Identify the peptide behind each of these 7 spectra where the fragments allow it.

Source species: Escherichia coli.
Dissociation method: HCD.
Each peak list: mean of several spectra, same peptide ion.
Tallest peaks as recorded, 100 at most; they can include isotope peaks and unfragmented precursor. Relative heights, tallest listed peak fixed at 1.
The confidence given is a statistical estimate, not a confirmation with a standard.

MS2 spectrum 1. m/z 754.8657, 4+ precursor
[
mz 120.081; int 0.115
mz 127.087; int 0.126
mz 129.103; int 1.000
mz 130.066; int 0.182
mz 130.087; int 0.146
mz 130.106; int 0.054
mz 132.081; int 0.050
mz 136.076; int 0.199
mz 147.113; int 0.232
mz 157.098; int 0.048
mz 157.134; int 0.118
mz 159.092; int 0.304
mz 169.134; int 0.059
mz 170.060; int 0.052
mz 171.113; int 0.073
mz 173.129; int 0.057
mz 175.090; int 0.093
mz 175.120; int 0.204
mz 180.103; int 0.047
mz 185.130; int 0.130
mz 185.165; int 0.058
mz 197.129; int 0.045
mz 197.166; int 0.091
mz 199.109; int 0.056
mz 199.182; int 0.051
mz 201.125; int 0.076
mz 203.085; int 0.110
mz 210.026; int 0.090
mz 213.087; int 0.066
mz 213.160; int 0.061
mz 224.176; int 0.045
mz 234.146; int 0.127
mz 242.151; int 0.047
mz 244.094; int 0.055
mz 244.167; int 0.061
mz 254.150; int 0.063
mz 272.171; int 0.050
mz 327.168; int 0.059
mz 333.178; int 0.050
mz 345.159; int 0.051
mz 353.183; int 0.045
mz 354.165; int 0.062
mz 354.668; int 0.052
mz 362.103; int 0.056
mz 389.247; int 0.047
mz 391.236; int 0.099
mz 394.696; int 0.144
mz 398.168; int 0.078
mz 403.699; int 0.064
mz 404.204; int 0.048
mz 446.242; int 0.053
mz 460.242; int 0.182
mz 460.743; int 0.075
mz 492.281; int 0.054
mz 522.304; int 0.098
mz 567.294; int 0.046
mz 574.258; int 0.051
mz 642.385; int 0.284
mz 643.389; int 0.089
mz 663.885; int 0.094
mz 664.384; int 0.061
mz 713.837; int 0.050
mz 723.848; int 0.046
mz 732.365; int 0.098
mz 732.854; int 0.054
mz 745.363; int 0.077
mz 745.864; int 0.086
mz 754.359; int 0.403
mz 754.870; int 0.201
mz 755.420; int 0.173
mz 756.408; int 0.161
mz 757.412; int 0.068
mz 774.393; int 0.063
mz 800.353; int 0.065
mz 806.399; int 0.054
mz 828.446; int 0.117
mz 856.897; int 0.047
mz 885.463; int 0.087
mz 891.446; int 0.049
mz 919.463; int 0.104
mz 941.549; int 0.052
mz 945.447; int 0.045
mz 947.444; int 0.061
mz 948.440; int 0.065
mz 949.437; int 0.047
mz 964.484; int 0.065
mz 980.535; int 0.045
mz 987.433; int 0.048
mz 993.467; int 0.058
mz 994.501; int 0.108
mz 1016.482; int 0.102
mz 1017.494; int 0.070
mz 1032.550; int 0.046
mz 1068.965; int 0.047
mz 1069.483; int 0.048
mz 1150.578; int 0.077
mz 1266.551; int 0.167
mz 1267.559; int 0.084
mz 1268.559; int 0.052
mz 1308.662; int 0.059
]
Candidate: DRNHPSVIIWSLGN[Deamidated]ESGHGANHDALYR
Confidence in the match: 0.85
PTMs: deamidation on N14; Bond coverage: 10 of 26; Protein match: Beta-galactosidase (lacZ, P00722); Protein positions: 448-474
Fragment ions:
136.076 → imm Y
159.092 → imm W
175.090 → b4(3+)
175.120 → y1
345.159 → b6-H2O(2+)
354.165 → b6(2+)
354.668 → b6(2+) 13C
394.696 → b7-H2O(2+)
403.699 → b7(2+)
404.204 → b7(2+) 13C
460.242 → b8(2+)
460.743 → b8(2+) 13C
522.304 → y4
713.837 → y13(2+)
754.870 → p(4+)
774.393 → y6
806.399 → b7
919.463 → b8
1016.482 → y9
1017.494 → y9 13C
1032.550 → b9

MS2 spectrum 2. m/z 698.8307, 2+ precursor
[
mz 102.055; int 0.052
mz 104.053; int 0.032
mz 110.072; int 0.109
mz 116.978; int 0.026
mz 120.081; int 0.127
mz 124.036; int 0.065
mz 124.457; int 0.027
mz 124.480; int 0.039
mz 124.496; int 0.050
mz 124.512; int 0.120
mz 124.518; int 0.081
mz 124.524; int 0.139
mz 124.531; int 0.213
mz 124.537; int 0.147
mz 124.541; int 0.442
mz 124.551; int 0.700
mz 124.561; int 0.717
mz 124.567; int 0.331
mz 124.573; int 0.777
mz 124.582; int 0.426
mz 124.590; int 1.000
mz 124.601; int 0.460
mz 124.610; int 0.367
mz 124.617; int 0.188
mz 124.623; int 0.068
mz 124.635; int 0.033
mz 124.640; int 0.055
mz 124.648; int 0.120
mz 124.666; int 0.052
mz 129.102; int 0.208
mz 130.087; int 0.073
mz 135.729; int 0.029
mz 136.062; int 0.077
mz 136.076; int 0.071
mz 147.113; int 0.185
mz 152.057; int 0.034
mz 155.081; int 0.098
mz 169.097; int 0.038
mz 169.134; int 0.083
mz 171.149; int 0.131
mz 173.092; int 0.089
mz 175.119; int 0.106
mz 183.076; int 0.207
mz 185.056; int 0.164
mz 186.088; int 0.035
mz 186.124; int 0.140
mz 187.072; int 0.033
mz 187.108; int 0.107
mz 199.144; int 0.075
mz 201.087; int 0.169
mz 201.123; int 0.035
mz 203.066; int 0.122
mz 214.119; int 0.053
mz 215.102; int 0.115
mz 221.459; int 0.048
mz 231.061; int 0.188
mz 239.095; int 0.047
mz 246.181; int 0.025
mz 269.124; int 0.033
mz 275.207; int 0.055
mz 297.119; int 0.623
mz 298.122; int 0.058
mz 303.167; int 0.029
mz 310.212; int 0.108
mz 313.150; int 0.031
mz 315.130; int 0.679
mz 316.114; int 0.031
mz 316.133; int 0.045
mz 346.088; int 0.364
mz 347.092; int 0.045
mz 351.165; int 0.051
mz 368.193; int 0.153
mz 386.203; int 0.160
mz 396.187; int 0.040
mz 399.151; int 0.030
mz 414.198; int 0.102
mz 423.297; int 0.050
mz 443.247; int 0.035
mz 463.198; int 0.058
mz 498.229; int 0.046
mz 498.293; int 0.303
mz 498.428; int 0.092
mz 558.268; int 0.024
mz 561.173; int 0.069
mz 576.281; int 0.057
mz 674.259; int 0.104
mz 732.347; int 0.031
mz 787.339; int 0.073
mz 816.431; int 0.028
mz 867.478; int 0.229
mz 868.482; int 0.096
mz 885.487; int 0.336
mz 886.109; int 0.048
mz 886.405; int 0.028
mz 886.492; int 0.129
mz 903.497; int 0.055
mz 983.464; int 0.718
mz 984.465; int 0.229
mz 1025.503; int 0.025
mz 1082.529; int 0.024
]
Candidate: EANVPVILC[Carbamidomethyl]SS[Phospho]K
Confidence in the match: 0.50
Other contenders: EANVPVILC[Carbamidomethyl]S[Phospho]SK, probability 0.50
The peaks do not settle the modification site.
Protein match: Mannosyl-3-phosphoglycerate phosphatase (yedP, P76329); Protein positions: 38-49
Fragment ions (best match):
102.055 → a1
129.102 → y1-H2O
130.087 → y1-NH3
147.113 → y1
173.092 → a2
183.076 → b2-H2O
201.087 → b2
297.119 → b3-H2O
298.122 → b3-H2O 13C
303.167 → y3-H3PO4
310.212 → internal PVI
315.130 → b3
316.133 → b3 13C
386.203 → a4
396.187 → b4-H2O
414.198 → b4
423.297 → internal PVIL
443.247 → y8-H3PO4(2+)
463.198 → y4-H3PO4
561.173 → y4
576.281 → y5-H3PO4
674.259 → y5
787.339 → y6
885.487 → y8-H3PO4
886.405 → y7
886.492 → y8-H3PO4 13C
983.464 → y8
984.465 → y8 13C
1082.529 → y9

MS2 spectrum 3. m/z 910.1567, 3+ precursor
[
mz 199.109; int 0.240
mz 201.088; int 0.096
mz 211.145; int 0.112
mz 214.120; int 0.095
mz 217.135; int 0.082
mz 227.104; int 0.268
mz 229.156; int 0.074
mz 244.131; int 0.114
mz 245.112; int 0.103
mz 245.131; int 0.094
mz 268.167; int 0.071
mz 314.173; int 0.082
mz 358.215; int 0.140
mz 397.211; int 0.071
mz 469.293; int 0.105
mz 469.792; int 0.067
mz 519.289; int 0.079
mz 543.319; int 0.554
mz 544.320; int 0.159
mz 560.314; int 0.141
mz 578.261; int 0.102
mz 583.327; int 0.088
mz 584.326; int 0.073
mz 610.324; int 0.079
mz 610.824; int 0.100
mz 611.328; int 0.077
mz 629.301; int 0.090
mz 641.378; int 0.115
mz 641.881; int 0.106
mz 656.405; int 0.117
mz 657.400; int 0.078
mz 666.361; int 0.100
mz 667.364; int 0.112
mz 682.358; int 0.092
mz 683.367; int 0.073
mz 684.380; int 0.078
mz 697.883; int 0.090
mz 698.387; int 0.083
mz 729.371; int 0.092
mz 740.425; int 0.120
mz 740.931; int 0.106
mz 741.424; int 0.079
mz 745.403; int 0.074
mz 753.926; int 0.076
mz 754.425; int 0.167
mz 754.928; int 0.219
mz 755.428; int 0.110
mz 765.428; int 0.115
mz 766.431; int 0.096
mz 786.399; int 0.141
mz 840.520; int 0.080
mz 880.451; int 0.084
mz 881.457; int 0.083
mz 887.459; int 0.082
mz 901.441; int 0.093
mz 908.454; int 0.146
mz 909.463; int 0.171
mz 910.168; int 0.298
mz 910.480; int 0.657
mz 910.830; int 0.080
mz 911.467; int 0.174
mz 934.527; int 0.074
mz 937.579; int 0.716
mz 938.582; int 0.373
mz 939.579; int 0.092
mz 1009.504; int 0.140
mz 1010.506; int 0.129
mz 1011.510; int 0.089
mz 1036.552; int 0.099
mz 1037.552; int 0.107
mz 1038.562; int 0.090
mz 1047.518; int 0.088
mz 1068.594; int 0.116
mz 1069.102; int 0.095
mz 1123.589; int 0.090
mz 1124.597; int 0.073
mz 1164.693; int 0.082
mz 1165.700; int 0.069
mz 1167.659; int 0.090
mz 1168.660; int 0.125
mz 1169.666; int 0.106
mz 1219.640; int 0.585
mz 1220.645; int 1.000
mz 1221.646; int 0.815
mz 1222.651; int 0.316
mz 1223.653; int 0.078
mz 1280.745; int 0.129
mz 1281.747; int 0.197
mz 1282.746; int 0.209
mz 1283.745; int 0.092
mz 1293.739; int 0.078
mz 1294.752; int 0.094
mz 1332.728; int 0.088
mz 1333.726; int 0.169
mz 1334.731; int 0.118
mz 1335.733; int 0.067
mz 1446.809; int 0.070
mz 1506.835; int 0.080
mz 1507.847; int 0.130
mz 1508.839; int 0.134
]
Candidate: EALFNAVAAYASNIENLPALLPAVEK
Confidence in the match: 0.90
PTMs: none; Bond coverage: 10 of 25
Fragment ions:
201.088 → b2
268.167 → internal PAV
314.173 → b3
397.211 → internal PAVE
469.293 → y9(2+)
469.792 → y9(2+) 13C
543.319 → y5
544.320 → y5 13C
629.301 → b6-NH3
656.405 → y6
657.400 → y6 13C
745.403 → b7
840.520 → y8
887.459 → b9
910.168 → p(3+)
937.579 → y9
938.582 → y9 13C
939.579 → y9 13C2
1068.594 → y21-H2O(2+)
1069.102 → y21-H2O(2+) 13C
1164.693 → y11
1165.700 → y11 13C
1293.739 → y12
1294.752 → y12 13C

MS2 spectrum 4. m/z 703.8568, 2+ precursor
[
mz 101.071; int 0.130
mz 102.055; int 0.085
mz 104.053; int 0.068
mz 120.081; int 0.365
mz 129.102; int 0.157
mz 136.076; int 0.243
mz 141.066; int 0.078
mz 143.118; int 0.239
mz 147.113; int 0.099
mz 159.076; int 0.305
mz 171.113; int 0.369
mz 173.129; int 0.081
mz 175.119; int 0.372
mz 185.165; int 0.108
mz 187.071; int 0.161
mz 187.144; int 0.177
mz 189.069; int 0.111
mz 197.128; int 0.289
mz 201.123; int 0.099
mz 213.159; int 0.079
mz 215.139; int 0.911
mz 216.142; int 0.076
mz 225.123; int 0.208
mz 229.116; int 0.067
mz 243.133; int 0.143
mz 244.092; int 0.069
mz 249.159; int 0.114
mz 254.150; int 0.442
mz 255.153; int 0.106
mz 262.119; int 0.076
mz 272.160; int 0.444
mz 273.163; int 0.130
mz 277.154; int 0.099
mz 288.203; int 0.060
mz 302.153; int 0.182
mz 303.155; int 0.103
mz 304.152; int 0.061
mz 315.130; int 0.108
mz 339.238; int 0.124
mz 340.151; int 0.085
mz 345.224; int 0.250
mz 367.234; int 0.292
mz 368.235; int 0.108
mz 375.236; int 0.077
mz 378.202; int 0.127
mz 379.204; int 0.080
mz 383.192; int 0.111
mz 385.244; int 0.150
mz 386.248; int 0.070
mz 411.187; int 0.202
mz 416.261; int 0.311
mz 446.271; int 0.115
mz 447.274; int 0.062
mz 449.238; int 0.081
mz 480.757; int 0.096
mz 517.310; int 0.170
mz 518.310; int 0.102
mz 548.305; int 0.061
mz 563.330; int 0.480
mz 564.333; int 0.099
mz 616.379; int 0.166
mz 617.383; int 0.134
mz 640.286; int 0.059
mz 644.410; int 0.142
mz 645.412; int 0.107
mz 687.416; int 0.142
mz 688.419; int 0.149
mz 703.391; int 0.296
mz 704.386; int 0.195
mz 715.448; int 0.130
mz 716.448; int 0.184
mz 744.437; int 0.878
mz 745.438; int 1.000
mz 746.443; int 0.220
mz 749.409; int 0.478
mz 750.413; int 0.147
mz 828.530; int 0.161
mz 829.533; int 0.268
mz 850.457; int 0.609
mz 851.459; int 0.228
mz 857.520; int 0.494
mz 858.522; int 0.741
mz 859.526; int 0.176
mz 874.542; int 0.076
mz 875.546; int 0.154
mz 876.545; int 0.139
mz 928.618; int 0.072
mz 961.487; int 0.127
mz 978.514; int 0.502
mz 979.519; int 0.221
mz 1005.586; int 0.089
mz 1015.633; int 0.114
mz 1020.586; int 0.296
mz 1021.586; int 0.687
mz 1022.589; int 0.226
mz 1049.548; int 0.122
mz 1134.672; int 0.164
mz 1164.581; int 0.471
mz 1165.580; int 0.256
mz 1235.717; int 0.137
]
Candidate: ELN[Deamidated]AQTWFAGLR
Confidence in the match: 0.99
PTMs: deamidation on N3; Bond coverage: 10 of 11; Protein match: Phosphoadenosine 5'-phosphosulfate reductase (cysH, P17854); Protein positions: 146-157
Fragment ions:
101.071 → imm Q
102.055 → a1
120.081 → imm F
175.119 → y1
215.139 → a2
216.142 → a2 13C
225.123 → b2-H2O
243.133 → b2
288.203 → y2
315.130 → internal N[Deamidated]AQ
340.151 → b3-H2O
345.224 → y3
411.187 → b4-H2O
416.261 → y4
480.757 → y8-H2O(2+)
563.330 → y5
564.333 → y5 13C
749.409 → y6
750.413 → y6 13C
850.457 → y7
851.459 → y7 13C
961.487 → y8-NH3
978.514 → y8
979.519 → y8 13C
1049.548 → y9
1164.581 → y10
1165.580 → y10 13C

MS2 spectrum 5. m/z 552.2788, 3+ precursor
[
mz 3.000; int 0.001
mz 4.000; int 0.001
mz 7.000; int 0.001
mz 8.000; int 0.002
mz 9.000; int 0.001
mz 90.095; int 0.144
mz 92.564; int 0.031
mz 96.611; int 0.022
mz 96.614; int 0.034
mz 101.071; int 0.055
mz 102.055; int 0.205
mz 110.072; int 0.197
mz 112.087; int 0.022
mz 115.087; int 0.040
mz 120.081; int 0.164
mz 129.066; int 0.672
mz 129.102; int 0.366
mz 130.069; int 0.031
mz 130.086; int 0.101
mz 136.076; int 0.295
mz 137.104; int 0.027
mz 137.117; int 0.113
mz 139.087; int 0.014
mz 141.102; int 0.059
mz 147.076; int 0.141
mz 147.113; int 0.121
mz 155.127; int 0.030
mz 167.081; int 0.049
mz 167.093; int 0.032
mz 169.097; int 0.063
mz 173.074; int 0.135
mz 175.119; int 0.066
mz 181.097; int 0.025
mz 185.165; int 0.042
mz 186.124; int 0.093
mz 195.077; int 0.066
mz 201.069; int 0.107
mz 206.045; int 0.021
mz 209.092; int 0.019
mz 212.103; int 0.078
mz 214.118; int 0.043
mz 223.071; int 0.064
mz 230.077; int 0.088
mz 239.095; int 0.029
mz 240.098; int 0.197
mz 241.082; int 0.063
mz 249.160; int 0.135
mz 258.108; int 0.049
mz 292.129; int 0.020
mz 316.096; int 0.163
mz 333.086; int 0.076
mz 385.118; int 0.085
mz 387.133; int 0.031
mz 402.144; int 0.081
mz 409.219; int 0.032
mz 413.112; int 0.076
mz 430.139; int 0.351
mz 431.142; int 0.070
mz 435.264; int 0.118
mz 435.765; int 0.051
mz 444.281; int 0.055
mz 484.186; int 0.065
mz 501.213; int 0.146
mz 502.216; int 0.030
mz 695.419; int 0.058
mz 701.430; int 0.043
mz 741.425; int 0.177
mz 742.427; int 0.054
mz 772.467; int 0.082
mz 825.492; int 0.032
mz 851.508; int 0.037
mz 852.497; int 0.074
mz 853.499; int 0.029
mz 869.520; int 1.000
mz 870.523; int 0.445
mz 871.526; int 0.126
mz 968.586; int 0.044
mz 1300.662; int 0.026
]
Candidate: EQPCDNVPATRPTVK
Confidence in the match: 0.99
PTMs: none; Bond coverage: 8 of 14; Protein match: Periplasmic trehalase (treA, P13482); Protein positions: 536-550
Fragment ions:
101.071 → imm Q
102.055 → a1
112.087 → imm R-NH3
129.102 → y1-H2O
130.086 → y1-NH3
147.113 → y1
240.098 → b2-H2O
241.082 → b2-NH3
258.108 → b2
316.096 → internal PCD
333.086 → internal CDN
430.139 → internal PCDN
431.142 → internal PCDN 13C
435.264 → y8(2+)
435.765 → y8(2+) 13C
444.281 → y4
701.430 → y6
772.467 → y7
851.508 → y8-H2O
852.497 → y8-NH3
853.499 → y8-NH3 13C
869.520 → y8
870.523 → y8 13C
871.526 → y8 13C2
968.586 → y9
1300.662 → y12

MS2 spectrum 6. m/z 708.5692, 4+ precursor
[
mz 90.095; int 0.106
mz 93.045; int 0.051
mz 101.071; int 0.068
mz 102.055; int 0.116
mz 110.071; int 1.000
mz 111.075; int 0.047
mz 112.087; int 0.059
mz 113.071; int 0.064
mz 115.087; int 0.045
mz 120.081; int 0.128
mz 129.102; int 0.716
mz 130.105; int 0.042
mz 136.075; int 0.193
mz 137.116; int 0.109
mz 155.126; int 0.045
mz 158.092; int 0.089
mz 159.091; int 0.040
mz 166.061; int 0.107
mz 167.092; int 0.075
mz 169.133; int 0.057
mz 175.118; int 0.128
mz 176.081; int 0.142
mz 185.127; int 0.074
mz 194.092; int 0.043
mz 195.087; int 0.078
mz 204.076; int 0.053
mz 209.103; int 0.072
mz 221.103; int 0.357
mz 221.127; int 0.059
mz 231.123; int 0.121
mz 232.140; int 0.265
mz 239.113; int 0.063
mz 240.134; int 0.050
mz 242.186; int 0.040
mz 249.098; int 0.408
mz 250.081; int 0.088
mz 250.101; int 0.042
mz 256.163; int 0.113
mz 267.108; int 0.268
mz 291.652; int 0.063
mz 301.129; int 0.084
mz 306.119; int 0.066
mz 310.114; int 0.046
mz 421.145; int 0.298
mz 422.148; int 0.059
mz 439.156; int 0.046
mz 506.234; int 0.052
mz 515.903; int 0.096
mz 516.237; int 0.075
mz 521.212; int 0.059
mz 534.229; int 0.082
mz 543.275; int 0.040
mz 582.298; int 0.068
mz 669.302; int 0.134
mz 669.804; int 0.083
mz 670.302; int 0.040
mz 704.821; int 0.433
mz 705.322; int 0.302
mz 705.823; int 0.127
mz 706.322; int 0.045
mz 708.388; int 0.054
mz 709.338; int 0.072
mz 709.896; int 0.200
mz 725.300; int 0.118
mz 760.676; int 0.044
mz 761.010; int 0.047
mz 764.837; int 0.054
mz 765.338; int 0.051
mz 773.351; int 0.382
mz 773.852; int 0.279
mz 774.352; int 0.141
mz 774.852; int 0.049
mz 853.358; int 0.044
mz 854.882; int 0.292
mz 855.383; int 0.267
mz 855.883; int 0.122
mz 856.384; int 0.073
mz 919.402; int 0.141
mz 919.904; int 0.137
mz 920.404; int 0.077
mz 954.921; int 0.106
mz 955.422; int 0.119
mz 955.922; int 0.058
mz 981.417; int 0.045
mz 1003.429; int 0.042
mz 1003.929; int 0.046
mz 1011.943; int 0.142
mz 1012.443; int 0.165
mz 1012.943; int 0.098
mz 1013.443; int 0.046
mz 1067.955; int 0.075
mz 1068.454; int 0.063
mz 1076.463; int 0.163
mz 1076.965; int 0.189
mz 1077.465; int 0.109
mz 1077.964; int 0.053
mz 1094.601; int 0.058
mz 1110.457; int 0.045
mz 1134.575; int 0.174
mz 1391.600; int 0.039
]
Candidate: EHGDLKENAEYHAAREQQGFC[Carbamidomethyl]EGR
Confidence in the match: 0.99
PTMs: carbamidomethylation on C21; Bond coverage: 18 of 23; Protein match: Transcription elongation factor GreA (greA, P0A6W5); Protein positions: 38-61
Fragment ions:
101.071 → imm Q
102.055 → a1
110.071 → imm H
111.075 → imm H 13C
112.087 → imm R-NH3
120.081 → imm F
136.075 → imm Y
158.092 → y1-NH3
167.092 → internal HG-CO
175.118 → y1
195.087 → internal HG
209.103 → internal HA
232.140 → y2
239.113 → a2
242.186 → internal LK
249.098 → b2-H2O
250.101 → b2-H2O 13C
267.108 → b2
301.129 → internal YH
306.119 → b3-H2O
310.114 → internal HGD
421.145 → b4-H2O
422.148 → b4-H2O 13C
439.156 → b4
515.903 → y13(3+)
516.237 → y13(3+) 13C
521.212 → y4
534.229 → b5-H2O
669.302 → y11(2+)
669.804 → y11(2+) 13C
670.302 → y11(2+) 13C2
704.821 → y12(2+)
705.322 → y12(2+) 13C
705.823 → y12(2+) 13C2
706.322 → y12(2+) 13C3
725.300 → y6
760.676 → y19(3+)
761.010 → y19(3+) 13C
764.837 → y13-NH3(2+)
765.338 → y13-NH3(2+) 13C
773.351 → y13(2+)
773.852 → y13(2+) 13C
774.352 → y13(2+) 13C2
774.852 → y13(2+) 13C3
853.358 → y7
854.882 → y14(2+)
855.383 → y14(2+) 13C
855.883 → y14(2+) 13C2
856.384 → y14(2+) 13C3
919.402 → y15(2+)
919.904 → y15(2+) 13C
920.404 → y15(2+) 13C2
954.921 → y16(2+)
955.422 → y16(2+) 13C
955.922 → y16(2+) 13C2
981.417 → y8
1003.429 → y17-NH3(2+)
1003.929 → y17-NH3(2+) 13C
1011.943 → y17(2+)
1012.443 → y17(2+) 13C
1012.943 → y17(2+) 13C2
1013.443 → y17(2+) 13C3
1067.955 → y18-NH3(2+)
1068.454 → y18-NH3(2+) 13C
1076.463 → y18(2+)
1076.965 → y18(2+) 13C
1077.465 → y18(2+) 13C2
1077.964 → y18(2+) 13C3
1110.457 → y9
1391.600 → y12-NH3

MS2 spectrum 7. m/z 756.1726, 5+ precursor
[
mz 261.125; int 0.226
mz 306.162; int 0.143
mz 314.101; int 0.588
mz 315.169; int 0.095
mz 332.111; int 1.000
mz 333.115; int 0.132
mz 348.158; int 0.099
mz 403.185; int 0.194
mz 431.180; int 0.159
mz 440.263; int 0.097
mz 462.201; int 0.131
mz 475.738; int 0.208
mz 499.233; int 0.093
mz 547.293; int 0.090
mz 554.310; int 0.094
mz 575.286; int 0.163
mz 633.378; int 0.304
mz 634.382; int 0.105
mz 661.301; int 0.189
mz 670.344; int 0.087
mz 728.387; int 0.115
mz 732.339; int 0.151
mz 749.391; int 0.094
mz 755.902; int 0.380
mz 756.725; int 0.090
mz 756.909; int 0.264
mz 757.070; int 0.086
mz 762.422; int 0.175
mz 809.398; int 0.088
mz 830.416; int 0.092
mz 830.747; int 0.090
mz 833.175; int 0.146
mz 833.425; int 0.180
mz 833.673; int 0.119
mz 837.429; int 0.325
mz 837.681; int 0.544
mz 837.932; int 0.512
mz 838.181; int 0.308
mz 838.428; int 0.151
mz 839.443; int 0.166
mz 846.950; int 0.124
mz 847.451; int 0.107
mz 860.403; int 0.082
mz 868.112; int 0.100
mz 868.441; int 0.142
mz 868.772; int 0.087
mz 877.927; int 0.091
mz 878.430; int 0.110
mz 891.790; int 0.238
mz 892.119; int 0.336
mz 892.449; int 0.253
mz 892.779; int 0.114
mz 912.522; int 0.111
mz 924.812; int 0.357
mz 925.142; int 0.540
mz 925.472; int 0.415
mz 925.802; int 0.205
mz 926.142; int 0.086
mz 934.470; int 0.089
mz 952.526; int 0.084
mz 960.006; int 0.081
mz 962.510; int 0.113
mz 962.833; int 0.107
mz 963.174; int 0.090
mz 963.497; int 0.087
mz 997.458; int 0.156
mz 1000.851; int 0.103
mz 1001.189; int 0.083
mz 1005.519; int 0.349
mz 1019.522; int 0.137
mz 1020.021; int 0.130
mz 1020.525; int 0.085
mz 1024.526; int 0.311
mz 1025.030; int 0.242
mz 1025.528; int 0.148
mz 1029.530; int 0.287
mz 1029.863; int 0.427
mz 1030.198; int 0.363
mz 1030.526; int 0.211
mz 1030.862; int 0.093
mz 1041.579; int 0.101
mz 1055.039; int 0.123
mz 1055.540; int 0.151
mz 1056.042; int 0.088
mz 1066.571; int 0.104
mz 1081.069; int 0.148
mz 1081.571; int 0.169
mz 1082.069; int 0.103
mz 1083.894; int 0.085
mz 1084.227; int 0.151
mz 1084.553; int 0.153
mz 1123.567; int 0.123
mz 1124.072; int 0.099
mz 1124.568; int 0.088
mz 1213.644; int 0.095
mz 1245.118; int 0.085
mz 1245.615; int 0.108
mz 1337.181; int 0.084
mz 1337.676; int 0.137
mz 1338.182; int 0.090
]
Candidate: DTDVPYSNIVALNEHAAVLHYTKLDHQAPEEMR
Confidence in the match: 0.99
PTMs: none; Bond coverage: 20 of 32; Protein match: Xaa-Pro dipeptidase (pepQ, P21165); Protein positions: 209-241
Fragment ions:
261.125 → internal PY
306.162 → y2
314.101 → b3-H2O
315.169 → internal SNI
332.111 → b3
333.115 → b3 13C
348.158 → internal PYS
403.185 → a4
431.180 → b4
462.201 → internal PYSN
499.233 → y8(2+)
575.286 → internal PYSNI
661.301 → y5
732.339 → y6
749.391 → y19(3+)
809.398 → y13(2+)
830.416 → y21(3+)
830.747 → y21(3+) 13C
860.403 → y7
868.112 → y22(3+)
868.441 → y22(3+) 13C
868.772 → y22(3+) 13C2
877.927 → y14(2+)
878.430 → y14(2+) 13C
891.790 → y23(3+)
892.119 → y23(3+) 13C
892.449 → y23(3+) 13C2
892.779 → y23(3+) 13C3
924.812 → y24(3+)
925.142 → y24(3+) 13C
925.472 → y24(3+) 13C2
925.802 → y24(3+) 13C3
934.470 → y15(2+)
962.510 → y25(3+)
962.833 → y25(3+) 13C
963.174 → y25(3+) 13C2
963.497 → y25(3+) 13C3
997.458 → y8
1019.522 → y17(2+)
1020.021 → y17(2+) 13C
1020.525 → y17(2+) 13C2
1029.530 → y27(3+)
1029.863 → y27(3+) 13C
1030.198 → y27(3+) 13C2
1030.526 → y27(3+) 13C3
1055.039 → y18(2+)
1055.540 → y18(2+) 13C
1056.042 → y18(2+) 13C2
1083.894 → y28(3+)
1084.227 → y28(3+) 13C
1084.553 → y28(3+) 13C2
1123.567 → y19(2+)
1124.072 → y19(2+) 13C
1124.568 → y19(2+) 13C2
1245.118 → y21(2+)
1245.615 → y21(2+) 13C
1337.181 → y23(2+)
1337.676 → y23(2+) 13C
1338.182 → y23(2+) 13C2